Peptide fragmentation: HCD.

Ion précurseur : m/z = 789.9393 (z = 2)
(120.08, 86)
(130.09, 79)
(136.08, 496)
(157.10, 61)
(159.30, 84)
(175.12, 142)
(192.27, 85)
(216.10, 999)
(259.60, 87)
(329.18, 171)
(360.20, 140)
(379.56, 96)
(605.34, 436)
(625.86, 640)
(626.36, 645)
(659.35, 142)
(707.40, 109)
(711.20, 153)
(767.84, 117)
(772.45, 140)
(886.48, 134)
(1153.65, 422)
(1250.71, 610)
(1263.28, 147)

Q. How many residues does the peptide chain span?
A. Residues: 14.

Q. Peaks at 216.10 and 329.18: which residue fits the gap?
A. The observed gap, 113.08, agrees with the residue mass of leucine or isoleucine (L/I), 113.08.

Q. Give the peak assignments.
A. 175.12 y1; 216.10 b2; 329.18 b3; 360.20 y3; 625.86 y11(2+); 626.36 y11(2+) isotope; 659.35 y5; 772.45 y6; 886.48 y7; 1153.65 y10; 1250.71 y11

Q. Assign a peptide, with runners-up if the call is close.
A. TNLPPGINLWLGQR
Confidence in the match: 99%

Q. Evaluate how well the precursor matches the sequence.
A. That is an error of -2.4 ppm, since the calculated m/z is 789.9412.

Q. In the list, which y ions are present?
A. y1, y3, y5, y6, y7, y10 and y11.

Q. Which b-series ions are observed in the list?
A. b2 and b3.